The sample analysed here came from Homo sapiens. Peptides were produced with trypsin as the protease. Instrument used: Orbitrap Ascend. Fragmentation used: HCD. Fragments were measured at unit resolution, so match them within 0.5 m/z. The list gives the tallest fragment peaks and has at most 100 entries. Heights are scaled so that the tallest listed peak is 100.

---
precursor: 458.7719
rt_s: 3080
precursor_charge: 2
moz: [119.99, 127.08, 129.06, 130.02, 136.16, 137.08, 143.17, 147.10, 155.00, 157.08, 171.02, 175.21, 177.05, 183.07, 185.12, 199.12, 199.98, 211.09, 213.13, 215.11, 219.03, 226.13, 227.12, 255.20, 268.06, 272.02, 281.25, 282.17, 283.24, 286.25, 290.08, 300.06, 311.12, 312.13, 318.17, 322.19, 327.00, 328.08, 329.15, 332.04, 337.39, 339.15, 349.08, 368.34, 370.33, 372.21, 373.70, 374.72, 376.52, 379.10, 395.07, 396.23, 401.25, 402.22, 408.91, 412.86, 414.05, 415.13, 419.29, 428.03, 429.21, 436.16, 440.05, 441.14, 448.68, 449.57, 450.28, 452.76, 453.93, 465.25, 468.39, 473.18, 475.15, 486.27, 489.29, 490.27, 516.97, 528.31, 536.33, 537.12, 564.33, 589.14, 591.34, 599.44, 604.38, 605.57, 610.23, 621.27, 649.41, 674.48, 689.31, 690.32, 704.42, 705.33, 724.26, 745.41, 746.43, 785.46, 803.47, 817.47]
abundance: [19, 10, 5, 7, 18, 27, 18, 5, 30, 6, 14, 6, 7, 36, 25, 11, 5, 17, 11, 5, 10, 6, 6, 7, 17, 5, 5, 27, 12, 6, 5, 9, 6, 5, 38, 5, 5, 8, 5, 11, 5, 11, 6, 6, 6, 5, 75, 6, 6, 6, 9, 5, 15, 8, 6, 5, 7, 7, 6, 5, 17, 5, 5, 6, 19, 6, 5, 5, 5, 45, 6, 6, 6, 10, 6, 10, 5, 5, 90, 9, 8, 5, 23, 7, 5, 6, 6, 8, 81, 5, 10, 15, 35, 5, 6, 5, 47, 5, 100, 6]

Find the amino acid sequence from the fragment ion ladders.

The precursor's neutral mass is 915.529 Da, given m/z 458.7719 and charge 2+.

The y ladder begins at 19.018 (water plus a proton) and is read from the C-terminus:
y? 155.00: +135.98 = residues left unassigned
y? 318.17: +163.17 = Y
y? 465.25: +147.08 = F
y? 536.33: +71.08 = A
y? 649.41: +113.08 = L/I
y? 746.43: +97.02 = P
y? 803.47: +57.04 = G
Difference between MH+ and the last y ion: 113.07 = L/I

b ladder as read from the N-terminus, with a proton (1.007) as the base:
b2 171.02: +170.01 = maybe A + V, or G + L/I; order not shown
b3 268.06: +97.04 = P
b? 599.44: +331.38 = residues left unassigned
Going from the last b ion to the whole peptide (MH+ minus water): 299.09 = maybe L/I + W; order not shown

Combined: LGPLAFY(135.98 Da). These steps give only the mass of each gap. L is written for L/I.

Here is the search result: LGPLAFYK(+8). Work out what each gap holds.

K(+8) weighs 136.109, for the gap of 135.98.
Peptide mass: 915.531 Da (calculated).

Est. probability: 99%
Assigned peaks:
imm. F 119.99
imm. Y 136.16
y1-H2O 137.08
a2 143.17
y1 155.00
b2 171.02
b3 268.06
y2 318.17
y6 2+ 373.70
y3 465.25
y4 536.33
b6 599.44
y5 649.41
y6 746.43
y7 803.47